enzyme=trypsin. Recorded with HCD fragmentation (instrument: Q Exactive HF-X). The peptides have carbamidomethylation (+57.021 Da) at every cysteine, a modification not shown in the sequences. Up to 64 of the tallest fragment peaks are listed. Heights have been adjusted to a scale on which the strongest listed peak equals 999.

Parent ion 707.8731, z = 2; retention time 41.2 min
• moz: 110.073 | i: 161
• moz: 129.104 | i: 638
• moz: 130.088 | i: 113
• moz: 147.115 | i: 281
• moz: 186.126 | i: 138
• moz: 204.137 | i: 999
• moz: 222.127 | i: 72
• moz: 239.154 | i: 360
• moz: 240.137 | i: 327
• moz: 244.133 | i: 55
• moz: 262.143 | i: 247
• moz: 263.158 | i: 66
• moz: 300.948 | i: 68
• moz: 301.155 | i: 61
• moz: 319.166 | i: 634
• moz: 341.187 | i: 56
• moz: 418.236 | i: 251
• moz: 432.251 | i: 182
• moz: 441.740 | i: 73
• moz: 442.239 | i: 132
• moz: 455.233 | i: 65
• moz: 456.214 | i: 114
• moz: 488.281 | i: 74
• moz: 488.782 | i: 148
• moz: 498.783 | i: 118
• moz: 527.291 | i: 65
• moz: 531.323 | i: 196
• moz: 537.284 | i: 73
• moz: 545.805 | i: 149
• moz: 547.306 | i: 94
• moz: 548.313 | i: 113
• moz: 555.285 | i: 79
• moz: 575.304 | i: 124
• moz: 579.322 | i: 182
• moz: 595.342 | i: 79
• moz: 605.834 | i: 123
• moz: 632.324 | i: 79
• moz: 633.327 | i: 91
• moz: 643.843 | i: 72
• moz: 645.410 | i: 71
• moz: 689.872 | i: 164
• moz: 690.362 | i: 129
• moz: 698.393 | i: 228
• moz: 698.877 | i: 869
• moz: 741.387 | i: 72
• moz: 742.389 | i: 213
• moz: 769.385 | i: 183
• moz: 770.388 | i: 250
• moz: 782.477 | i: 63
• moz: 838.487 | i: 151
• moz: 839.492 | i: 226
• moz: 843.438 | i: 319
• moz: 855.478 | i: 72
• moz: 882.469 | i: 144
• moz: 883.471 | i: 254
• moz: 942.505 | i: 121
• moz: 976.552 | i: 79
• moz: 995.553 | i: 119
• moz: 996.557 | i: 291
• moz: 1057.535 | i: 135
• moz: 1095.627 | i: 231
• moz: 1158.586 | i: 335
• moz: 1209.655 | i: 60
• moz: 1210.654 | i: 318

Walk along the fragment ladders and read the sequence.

The 2+ precursor ion, m/z 707.8731, has neutral mass 1413.732 Da.

Beginning at water plus a proton (19.018), read the y ions from the C-terminus:
y1 147.115: +128.097 = K
y2 262.143: +115.028 = D
y4 432.251: +170.108 = a gap that may be A + V, or G + L/I (this step gives no order)
y5 579.322: +147.071 = F
y6 742.389: +163.067 = Y
y7 843.438: +101.049 = T
y8 942.505: +99.067 = V
y9 1057.535: +115.030 = D
y10 1158.586: +101.051 = T
What is left from the last y ion to MH+: 256.15 = a gap that may be K + Q (this step gives no order)

Result: {256.15}TDVTYF{170.108}DK, incomplete where a mass is shown.

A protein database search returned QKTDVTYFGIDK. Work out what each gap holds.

256.15 = QK (calculated 256.154)
170.108 = GI (calculated 170.106)
Calculated mass 1413.714 Da; observed 1413.732 Da.

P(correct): 0.98
Interpreted peaks: 147.12 (y1 +K), 262.14 (y2 +D), 432.25 (y4 +GI), 579.32 (y5 +F), 742.39 (y6 +Y), 843.44 (y7 +T), 942.51 (y8 +V), 1057.54 (y9 +D), 1158.59 (y10 +T), 643.84 (y11^2+ +K), 129.10 (y1-H2O), 130.09 (y1-NH3), 244.13 (y2-H2O), 239.15 (b2-H2O), 240.14 (b2-NH3), 341.19 (b3-NH3), 455.23 (b4-H2O), 456.21 (b4-NH3), 555.29 (b5-NH3)